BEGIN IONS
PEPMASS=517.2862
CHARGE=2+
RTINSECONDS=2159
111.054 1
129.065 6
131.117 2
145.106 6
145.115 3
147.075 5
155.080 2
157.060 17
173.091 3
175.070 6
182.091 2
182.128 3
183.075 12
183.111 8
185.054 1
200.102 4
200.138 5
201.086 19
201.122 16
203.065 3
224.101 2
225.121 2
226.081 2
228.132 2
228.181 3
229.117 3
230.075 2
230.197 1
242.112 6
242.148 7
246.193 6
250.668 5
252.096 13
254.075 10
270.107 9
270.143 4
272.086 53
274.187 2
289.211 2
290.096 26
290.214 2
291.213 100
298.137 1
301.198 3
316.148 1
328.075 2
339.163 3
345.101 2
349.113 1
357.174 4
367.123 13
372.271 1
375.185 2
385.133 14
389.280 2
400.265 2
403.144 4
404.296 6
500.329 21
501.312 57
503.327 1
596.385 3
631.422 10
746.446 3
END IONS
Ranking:
* [+42.0106]-ASSDIQVK[+144.1021], firm
Modified residues: acetylation on the N-terminus and an iTRAQ 4-plex tag on K8
Calculated mass: 1032.5573 Da
Explained intensity: 75%
Bond coverage: 4 of 7
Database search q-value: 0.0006
Protein match: Stathmin (STMN1, P16949)
Residues: 2-9
Taxon: Homo sapiens
Observed mass: 1032.558 Da
Order not fixed by the main ion series: A1-S2, I5-V7
Fragment assignments:
  147.075 internal-SS-CO
  157.060 internal-SS-H2O
  173.091 a2
  175.070 internal-SS
  183.075 b2-H2O
  185.054 internal-SD-H2O
  200.138 internal-QV-CO
  201.086 b2
  201.122 internal-DI-CO
  203.065 internal-SD
  228.132 internal-QV
  229.117 internal-DI
  242.148 internal-IQ
  270.107 b3-H2O
  272.086 internal-SSD-H2O
  274.187 y1-NH3
  290.096 internal-SSD
  291.213 y1
  298.137 internal-SDI-H2O
  316.148 internal-SDI
  357.174 internal-DIQ
  372.271 y2-H2O
  385.133 b4-H2O
  403.144 b4
  500.329 y3-H2O
  501.312 y3-NH3
  631.422 y4
  746.446 y5

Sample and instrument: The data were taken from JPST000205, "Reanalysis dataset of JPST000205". Origin (species): Homo sapiens. Sample conditions: strain: HCT116; material: cells; health: colorectal cancer; itraq mix: metastatic clone (116, 117) vs non-metastatic parent clone (114, 115). Digestion protease: trypsin. Instrument | LTQ Orbitrap Velos.